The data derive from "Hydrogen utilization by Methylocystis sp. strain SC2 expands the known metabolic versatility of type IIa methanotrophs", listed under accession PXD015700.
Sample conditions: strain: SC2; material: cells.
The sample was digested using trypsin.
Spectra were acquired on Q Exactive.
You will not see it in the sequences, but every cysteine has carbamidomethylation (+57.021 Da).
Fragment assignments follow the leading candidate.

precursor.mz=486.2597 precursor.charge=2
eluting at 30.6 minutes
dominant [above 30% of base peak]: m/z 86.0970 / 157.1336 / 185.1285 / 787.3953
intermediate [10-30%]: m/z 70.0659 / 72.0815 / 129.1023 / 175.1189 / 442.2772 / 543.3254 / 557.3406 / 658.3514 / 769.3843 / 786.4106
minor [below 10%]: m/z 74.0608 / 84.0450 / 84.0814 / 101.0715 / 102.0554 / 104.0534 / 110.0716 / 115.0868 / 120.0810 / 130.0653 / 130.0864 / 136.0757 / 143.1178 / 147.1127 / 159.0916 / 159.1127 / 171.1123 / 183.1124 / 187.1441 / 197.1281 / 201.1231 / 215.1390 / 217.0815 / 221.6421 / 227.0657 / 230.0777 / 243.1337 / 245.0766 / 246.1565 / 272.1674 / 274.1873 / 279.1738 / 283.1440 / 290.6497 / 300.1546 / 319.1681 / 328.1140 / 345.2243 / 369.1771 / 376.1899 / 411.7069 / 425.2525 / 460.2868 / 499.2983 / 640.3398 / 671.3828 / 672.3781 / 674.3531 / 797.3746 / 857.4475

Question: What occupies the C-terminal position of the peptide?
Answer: That is arginine (R).

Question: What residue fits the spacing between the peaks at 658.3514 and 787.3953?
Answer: Subtraction gives 129.0439, which matches the residue mass of glutamate (E) (129.0426).

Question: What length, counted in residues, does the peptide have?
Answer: Its length is 9 residues.

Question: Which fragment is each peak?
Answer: 175.1189 = y(1), 274.1873 = y(2), 345.2243 = y(3), 442.2772 = y(4), 221.6421 = y(4)^2, 543.3254 = y(5), 272.1674 = y(5)^2, 658.3514 = y(6), 787.3953 = y(7), 185.1285 = b(2), 425.2525 = y(4)-17, 640.3398 = y(6)-18, 769.3843 = y(7)-18, 157.1336 = a(2), 143.1178 = int(AV-28), 171.1123 = int(AV), 215.1390 = int(LE-28), 217.0815 = int(DT), 227.0657 = int(ED-18), 243.1337 = int(LE), 245.0766 = int(ED), 70.0659 = imm. P, 72.0815 = imm. V, 74.0608 = imm. T, 84.0450 = imm. E-18, 86.0970 = imm. L/I, 102.0554 = imm. E

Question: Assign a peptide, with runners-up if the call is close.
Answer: {"ALEDTPAVR": "99%"}
Probable co-eluting peptide: LADNPTLAR [z=2] - 246.1565 = y(2), 300.1546 = b(3), 460.2868 = y(4), 557.3406 = y(5), 671.3828 = y(6), 786.4106 = y(7), 857.4475 = y(8)